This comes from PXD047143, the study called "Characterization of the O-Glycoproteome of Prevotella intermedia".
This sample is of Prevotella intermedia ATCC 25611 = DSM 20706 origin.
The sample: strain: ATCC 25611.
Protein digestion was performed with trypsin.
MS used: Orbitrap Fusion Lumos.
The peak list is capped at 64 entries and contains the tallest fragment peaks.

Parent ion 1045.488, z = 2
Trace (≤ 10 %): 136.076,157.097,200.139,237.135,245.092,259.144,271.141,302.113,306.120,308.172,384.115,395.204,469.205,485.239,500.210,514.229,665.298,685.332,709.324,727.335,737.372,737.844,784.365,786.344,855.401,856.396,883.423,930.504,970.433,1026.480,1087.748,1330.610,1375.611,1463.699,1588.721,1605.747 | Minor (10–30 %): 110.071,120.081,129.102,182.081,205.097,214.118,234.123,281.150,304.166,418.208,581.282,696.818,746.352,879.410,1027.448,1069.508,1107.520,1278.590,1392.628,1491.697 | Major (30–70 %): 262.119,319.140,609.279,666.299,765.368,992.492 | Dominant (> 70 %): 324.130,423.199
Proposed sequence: DAHVWGVNLDGNNVNFGVY
Chance of being right: 0.99
Competing matches: none close
Chemical formula: C94H132N26O29
Calculated mass: 2088.9654 Da
Explained intensity: 83%
Backbone bonds with an ion: 14 of 18
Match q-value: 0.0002
Measured neutral mass: 2088.961 Da
Termini: one end was not made by the enzyme
Residues whose order the peaks leave open: D1-H3, G11-N12, F16-G17
Peaks accounted for:
- 182.081: y1
- 281.150: y2
- 485.239: y4
- 324.130: b3
- 423.199: b4
- 609.279: b5
- 666.299: b6
- 765.368: b7
- 879.410: b8
- 992.492: b9
- 1107.520: b10
- 1278.590: b12
- 1392.628: b13
- 696.818: b13 2+
- 1491.697: b14
- 746.352: b14 2+
- 1605.747: b15
- 1463.699: y14-H2O
- 306.120: b3-H2O
- 1375.611: b13-NH3
- 737.844: b14-NH3 2+
- 1588.721: b15-NH3
- 395.204: a4
- 581.282: a5
- 737.372: a7
- 129.102: int. GV-CO
- 157.097: int. GV
- 205.097: int. FG
- 214.118: int. VN
- 234.123: int. NF-CO
- 237.135: int. HV
- 262.119: int. NF
- 271.141: int. GVN
- 304.166: int. FGV
- 308.172: int. AHV
- 319.140: int. NFG
- 418.208: int. VNFG
- 110.071: immonium H
- 120.081: immonium F
- 136.076: immonium Y